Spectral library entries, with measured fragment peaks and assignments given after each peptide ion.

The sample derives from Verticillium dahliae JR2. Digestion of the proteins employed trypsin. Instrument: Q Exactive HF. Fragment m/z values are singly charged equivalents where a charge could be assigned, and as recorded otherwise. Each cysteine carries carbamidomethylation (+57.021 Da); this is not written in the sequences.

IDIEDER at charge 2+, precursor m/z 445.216
86.0970: 100 L/I immonium
304.1611: 43 y2
359.0284: 34
776.3403: 29 y6
661.3167: 28 y5
201.1233: 20 a2
229.1186: 18 b2
548.2302: 14 y4
175.1191: 10 y1
183.1128: 7
167.0560: 7
419.1872: 6 y3
91.0580: 5
341.0181: 5
69.0705: 4
149.0452: 4
222.9700: 4
73.0475: 4
157.1331: 3
243.1348: 2 internal IE
429.0851: 1
70.0661: 1
402.1647: 1 y3-NH3
225.0426: 1
72.0812: 1
215.1383: 1 internal IE-CO
158.0921: 1 y1-NH3
84.1334: 1
530.2219: 1 y4-H2O
248.1604: 1
86.3689: 1
759.3254: 1
Confidence: very strong, 99%

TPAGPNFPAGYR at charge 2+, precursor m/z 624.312
563.2943: 100 y5
978.4783: 96 y9
1049.5186: 71 y10
921.4594: 58 y8
171.1127: 51 a2
199.1076: 50 b2
1146.5676: 41 y11
710.3629: 29 y6
270.1451: 28 b3
252.1342: 24 b3-H2O
1247.6226: 22 parent
169.0970: 22 internal PA
175.1192: 21 y1
922.4504: 21
136.0755: 19 Y immonium
226.1178: 19 internal PAG
141.1021: 18 internal PA-CO
327.1656: 17 b4
129.1025: 16
212.1026: 13 internal PN
824.4041: 12 y7
501.3166: 10
269.1245: 9 internal GPN
546.2679: 8 y5-NH3
208.1083: 8
145.0972: 8
101.0715: 8
309.1560: 7 b4-H2O
388.2371: 7
158.0927: 5 y1-NH3
392.1892: 5
155.0815: 4 internal GP
153.1024: 4
120.0809: 4 F immonium
115.0873: 4
223.1529: 4
961.4427: 4
173.0921: 4
807.3687: 3
466.2418: 3 y4
420.1884: 3
584.2847: 3 internal PAGPNF
87.0559: 3 N immonium
206.1290: 3
181.0975: 3 b2-H2O
490.2468: 3
223.1755: 3
147.1126: 3
299.1699: 3 a4
395.2045: 3 y3
110.0716: 3
489.7363: 3
567.2543: 3
214.1167: 2
258.1429: 2
442.2027: 2
102.0553: 2
491.6670: 2
173.1285: 2
1146.5769: 2
1083.3610: 2
130.0865: 2
229.1299: 2
700.4070: 2
Confidence: very strong, 99%

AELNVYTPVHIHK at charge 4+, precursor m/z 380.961
136.0759: 100 Y immonium
1011.6443: 63
730.4348: 57 y6
363.8643: 56
898.5577: 47
115.0370: 40
201.0873: 36 b2
129.1024: 30 y1-H2O
173.0924: 23 a2
169.1340: 19
228.1346: 19
284.1722: 19 y2
303.8986: 19
192.1022: 18
345.8537: 17
110.0717: 16 H immonium
237.1228: 16
534.3143: 15 y4
266.1620: 15 y2-H2O
197.1288: 14
831.4835: 14 y7
362.8594: 13
1122.7120: 13
147.1132: 12 y1
251.1502: 12
356.7159: 12
314.1716: 11 b3
285.8873: 11
633.3864: 11 y5
428.2122: 11 b4
334.1880: 9 internal PVH
175.1190: 9
785.4730: 9
119.0495: 9
130.0865: 8 y1-NH3
155.0818: 8
447.2722: 8 internal PVHI
527.2835: 7 b5
266.9754: 7
1139.7343: 7
186.1240: 7
370.1979: 7
407.2398: 7 y7-H2O(2+)
397.2565: 7 y3
197.1656: 7
183.1135: 6
171.1129: 6
339.1650: 5
482.2603: 5
258.6555: 5
584.3287: 4 internal PVHIH
394.2334: 3
484.2999: 3
421.2383: 3
265.1207: 3
516.3044: 3 y4-H2O
199.1812: 3
200.1401: 3
511.3155: 3
141.1025: 3
214.1192: 3
435.2333: 3 internal TPVH
225.1244: 3
488.7698: 3 y8-H2O(2+)
Confidence: very strong, 99%